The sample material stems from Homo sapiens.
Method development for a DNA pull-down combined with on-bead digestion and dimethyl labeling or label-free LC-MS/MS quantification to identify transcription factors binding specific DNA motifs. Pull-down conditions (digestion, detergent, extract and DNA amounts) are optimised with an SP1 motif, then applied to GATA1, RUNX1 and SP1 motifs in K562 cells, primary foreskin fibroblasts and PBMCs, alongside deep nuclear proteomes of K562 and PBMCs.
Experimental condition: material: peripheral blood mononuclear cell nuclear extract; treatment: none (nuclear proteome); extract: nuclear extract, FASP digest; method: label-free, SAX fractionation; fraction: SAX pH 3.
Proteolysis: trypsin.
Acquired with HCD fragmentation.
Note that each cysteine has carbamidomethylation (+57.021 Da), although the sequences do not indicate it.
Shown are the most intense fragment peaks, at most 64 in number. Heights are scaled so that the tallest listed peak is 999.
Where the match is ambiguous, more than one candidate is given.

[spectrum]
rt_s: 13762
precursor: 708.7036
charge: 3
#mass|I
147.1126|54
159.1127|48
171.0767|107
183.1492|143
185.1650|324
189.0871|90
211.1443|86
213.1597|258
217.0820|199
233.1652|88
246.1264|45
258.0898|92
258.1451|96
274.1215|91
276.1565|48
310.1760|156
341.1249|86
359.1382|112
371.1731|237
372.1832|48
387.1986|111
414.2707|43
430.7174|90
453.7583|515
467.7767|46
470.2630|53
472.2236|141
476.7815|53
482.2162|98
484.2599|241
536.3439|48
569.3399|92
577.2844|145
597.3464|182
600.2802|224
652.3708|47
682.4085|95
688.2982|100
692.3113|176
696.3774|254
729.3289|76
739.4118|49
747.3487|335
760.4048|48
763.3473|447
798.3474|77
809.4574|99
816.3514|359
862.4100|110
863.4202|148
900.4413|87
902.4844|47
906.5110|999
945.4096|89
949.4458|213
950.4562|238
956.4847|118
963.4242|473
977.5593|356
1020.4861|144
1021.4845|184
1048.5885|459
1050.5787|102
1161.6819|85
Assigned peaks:
m/z 147.1126: y(1)
m/z 183.1492: internal-PI-CO
m/z 189.0871: a(2)
m/z 211.1443: internal-PI
m/z 217.0820: b(2)
m/z 246.1264: internal-IC-CO
m/z 258.0898: internal-PC
m/z 274.1215: internal-IC
m/z 310.1760: y(2)
m/z 341.1249: internal-PCT-H2O
m/z 359.1382: internal-PCT
m/z 371.1731: internal-PIC
m/z 453.7583: y(7)²⁺
m/z 472.2236: internal-PCTL
m/z 484.2599: internal-PICL
m/z 536.3439: y(4)
m/z 597.3464: internal-PICLL
m/z 600.2802: internal-PCTLQ
m/z 688.2982: b(6)
m/z 696.3774: y(5)
m/z 747.3487: internal-PCTLQF
m/z 760.4048: internal-PICLLY
m/z 798.3474: b(7)-H2O
m/z 809.4574: y(6)
m/z 816.3514: b(7)
m/z 906.5110: y(7)
m/z 945.4096: b(8)-H2O
m/z 963.4242: b(8)
m/z 977.5593: y(8)
m/z 1048.5885: y(9)
m/z 1161.6819: y(10)
Match: TDPCTLQFLAAPICLLYK (confident, 99%)
Modifications: only the fixed ones | Chemical formula: C97H154N22O27S2 | Mass error: +4.4 ppm | Share of listed intensity explained: 62% | Bond coverage: 12 of 17 | Protein: Polyunsaturated fatty acid 5-lipoxygenase (ALOX5, P09917) | Location: 298-315